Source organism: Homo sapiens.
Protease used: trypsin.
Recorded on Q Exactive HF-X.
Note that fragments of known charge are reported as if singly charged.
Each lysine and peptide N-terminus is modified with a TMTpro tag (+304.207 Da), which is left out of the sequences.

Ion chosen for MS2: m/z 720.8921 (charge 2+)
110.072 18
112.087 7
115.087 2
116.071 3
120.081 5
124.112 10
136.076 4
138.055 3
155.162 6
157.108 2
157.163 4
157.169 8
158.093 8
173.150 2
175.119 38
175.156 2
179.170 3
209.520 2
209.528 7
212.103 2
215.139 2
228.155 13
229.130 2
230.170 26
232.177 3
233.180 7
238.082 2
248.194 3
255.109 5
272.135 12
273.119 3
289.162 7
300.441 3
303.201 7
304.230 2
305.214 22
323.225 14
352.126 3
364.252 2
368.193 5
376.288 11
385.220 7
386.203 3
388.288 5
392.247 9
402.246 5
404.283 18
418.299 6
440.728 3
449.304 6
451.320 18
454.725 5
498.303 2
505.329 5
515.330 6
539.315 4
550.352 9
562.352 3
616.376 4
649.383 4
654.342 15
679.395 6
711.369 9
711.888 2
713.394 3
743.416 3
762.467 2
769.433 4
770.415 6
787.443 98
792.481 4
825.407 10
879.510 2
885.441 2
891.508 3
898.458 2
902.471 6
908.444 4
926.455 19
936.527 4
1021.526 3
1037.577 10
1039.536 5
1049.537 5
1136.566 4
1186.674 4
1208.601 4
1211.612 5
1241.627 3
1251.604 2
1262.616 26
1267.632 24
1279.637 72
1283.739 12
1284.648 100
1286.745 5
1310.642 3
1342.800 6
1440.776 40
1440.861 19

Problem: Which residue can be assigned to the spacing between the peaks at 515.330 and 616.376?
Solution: Spacing 101.046 -> threonine (T), residue mass 101.048.

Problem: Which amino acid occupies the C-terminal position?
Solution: Arginine (R).

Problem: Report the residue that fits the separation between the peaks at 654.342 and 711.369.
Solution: The observed gap, 57.027, agrees with the residue mass of glycine (G), 57.021.

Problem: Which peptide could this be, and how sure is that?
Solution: SFDGNTLLNR
Confidence in the match: 99%

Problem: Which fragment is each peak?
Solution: imm. R-NH3 = 112.087 | imm. F = 120.081 | y1-H2O = 157.108 | y1-NH3 = 158.093 | y1 = 175.119 | internal GNT-H2O = 255.109 | y2-NH3 = 272.135 | internal GNT = 273.119 | y2 = 289.162 | whole tag = 305.214 | a1 = 364.252 | y3-NH3 = 385.220 | internal GNTL = 386.203 | b1 = 392.247 | y3 = 402.246 | y4-NH3 = 498.303 | y4 = 515.330 | b2 = 539.315 | y5 = 616.376 | b3 = 654.342 | b4 = 711.369 | prec-H2O²⁺ = 711.888 | y6-NH3 = 713.394 | y7-H2O = 769.433 | y7-NH3 = 770.415 | y7 = 787.443 | b5 = 825.407 | y8-NH3 = 885.441 | a6 = 898.458 | y8 = 902.471 | b6-H2O = 908.444 | b6 = 926.455 | b7-H2O = 1021.526 | b7 = 1039.536 | y9 = 1049.537 | prec = 1440.776

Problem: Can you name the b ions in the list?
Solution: b1, b2, b3, b4, b5, b6 and b7.